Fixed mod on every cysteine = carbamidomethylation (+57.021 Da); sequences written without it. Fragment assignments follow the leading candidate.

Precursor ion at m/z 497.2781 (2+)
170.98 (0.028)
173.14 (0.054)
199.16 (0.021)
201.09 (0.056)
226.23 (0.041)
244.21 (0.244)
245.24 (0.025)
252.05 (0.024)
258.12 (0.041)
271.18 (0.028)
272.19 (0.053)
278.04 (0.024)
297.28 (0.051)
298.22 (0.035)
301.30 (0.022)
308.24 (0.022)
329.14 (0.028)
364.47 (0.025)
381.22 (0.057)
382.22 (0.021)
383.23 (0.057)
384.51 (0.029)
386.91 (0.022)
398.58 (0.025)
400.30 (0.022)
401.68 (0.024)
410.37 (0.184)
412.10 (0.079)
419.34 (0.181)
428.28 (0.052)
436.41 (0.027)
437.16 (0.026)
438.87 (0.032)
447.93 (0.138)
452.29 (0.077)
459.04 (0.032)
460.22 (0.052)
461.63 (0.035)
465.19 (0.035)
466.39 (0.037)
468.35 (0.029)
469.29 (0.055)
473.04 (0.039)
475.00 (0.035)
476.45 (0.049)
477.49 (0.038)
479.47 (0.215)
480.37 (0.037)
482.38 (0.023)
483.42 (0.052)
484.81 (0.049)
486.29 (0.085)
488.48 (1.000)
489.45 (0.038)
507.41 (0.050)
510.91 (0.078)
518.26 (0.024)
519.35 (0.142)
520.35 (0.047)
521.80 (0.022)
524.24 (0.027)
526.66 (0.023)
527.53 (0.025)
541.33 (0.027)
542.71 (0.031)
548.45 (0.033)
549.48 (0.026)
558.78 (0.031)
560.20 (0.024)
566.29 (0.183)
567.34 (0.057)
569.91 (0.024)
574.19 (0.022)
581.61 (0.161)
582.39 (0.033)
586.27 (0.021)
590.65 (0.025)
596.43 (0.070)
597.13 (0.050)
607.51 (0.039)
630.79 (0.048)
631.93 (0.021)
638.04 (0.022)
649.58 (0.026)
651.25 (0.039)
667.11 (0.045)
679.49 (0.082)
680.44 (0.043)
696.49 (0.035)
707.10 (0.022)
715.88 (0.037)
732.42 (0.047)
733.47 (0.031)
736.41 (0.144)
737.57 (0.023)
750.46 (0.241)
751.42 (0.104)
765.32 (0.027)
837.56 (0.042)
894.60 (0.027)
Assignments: 244.21 is y2; 381.22 is y3; 452.29 is y4; 566.29 is y5; 679.49 is y6; 736.41 is y7; 837.56 is y8; 419.34 is y8(2+); 894.60 is y9; 447.93 is y9(2+); 258.12 is b3; 428.28 is b5; 750.46 is b8; 226.23 is y2-H2O; 297.28 is b4-H2O; 732.42 is b8-H2O; 410.37 is y8-H2O(2+) or b5-H2O; 488.48 is p-H2O(2+); 567.34 is y5 iso1; 680.44 is y6 iso1; 737.57 is y7 iso1; 751.42 is b8 iso1
Sequence: VGTGLNAHPK (99%)
Chemical formula: C43H72N14O13
Bond coverage: 8 of 9
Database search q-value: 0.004
Organism: Cutibacterium granulosum
Observed mass: 992.542 Da
Peptide ends: one end was not made by the enzyme

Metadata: Source organism: Cutibacterium granulosum DSM 20700. enzyme=trypsin. Mass spectrometer Orbitrap Fusion Lumos, fragmentation CID. MS2 resolution: low (0.5 m/z tolerance).